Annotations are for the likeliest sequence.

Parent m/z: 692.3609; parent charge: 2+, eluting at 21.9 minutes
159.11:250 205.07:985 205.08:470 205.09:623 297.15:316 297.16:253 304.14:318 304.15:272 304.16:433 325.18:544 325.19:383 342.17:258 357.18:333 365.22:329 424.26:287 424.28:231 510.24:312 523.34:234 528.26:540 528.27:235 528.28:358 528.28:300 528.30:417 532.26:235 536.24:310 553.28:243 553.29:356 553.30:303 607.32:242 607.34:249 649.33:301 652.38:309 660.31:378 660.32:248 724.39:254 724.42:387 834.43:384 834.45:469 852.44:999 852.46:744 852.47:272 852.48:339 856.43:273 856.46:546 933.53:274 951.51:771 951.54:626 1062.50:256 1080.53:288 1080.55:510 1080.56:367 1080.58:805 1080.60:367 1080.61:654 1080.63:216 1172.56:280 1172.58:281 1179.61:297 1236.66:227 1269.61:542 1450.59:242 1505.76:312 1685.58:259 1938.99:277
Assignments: y2 = 205.08, y3 = 304.15, y5 = 532.26, y6 = 660.32, y8 = 856.43, b6 = 528.28, b8 = 724.39, b9 = 852.46, b10 = 951.51, b11 = 1080.58, b12 = 1179.61, b13 = 1236.66, y11-H2O = 1080.53, b4-H2O = 325.19, b7-H2O = 607.32, b9-H2O = 834.45, b10-H2O = 933.53, a2 = 159.11, QVE internal = 357.18, PVQV internal = 424.26, PVQVE internal = 553.30
Top candidate: VSVGANPVQVEVGE (very strong)
Intensity explained: 32% | Backbone bonds with an ion: 7 of 13 | Protein match: SPARC (SPARC, P09486)

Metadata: The sample material stems from Homo sapiens. Conditions of this sample: run type: fraction series; strain: IHW09031; material: HLA-homozygous B lymphoblastoid cells; medium: RPMI with 15% fetal bovine serum and sodium pyruvate; extract: HLA-DQ-bound peptides (SPVL3 antibody affinity eluate); fraction: RP-HPLC fraction 20. Undigested sample; no protease applied. Instrument for these spectra: TripleTOF 5600.